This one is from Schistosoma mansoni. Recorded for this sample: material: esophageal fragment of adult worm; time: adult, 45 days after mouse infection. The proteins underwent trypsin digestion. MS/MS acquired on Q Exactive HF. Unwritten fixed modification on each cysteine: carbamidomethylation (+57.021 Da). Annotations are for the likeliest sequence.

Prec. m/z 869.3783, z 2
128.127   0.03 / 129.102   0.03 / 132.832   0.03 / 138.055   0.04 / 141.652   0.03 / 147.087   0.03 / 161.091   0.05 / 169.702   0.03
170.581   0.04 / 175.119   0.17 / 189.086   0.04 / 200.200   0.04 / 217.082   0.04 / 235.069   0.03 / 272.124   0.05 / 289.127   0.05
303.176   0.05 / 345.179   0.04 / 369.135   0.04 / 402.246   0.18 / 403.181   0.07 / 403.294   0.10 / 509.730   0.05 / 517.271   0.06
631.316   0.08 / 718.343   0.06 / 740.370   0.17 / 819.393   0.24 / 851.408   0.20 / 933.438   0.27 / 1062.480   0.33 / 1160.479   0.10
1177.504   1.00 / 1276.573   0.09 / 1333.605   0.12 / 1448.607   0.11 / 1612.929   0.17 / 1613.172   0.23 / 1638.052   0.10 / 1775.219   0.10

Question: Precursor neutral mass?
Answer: By the relation M = (m/z − 1.00728) × 2, M is 1736.742 Da.

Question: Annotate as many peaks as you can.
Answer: y1 +R (175.12), y2 +Q (303.18), y3 +V (402.25), y4 +D (517.27), y5 +N (631.32), y6 +S (718.34), y7 +T (819.39), y8 +N (933.44), y9 +E (1062.48), y10 +D (1177.50), y11 +V (1276.57), y12 +G (1333.61), y13 +D (1448.61), b2 +TS (189.09), y10-NH3 (1160.48), b3-H2O (272.12), a2 (161.09), TD internal (217.08)

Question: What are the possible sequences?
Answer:
#1 TSTDGVDENTSNDVQR (0.99)

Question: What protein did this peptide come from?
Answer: Cytoplasmic dynein intermediate chain 2, (Dhic-2), putative (A0A3Q0KTS9), residues 177 to 192; the same sequence is also encoded elsewhere (other genes: 1).

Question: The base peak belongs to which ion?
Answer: Peak m/z 1177.504 -> y10: the last 10 residues (DENTSNDVQR), charge 1+.

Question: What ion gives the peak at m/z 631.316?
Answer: m/z 631.316 is due to y5, that is, the last 5 residues (NDVQR), charge 1+.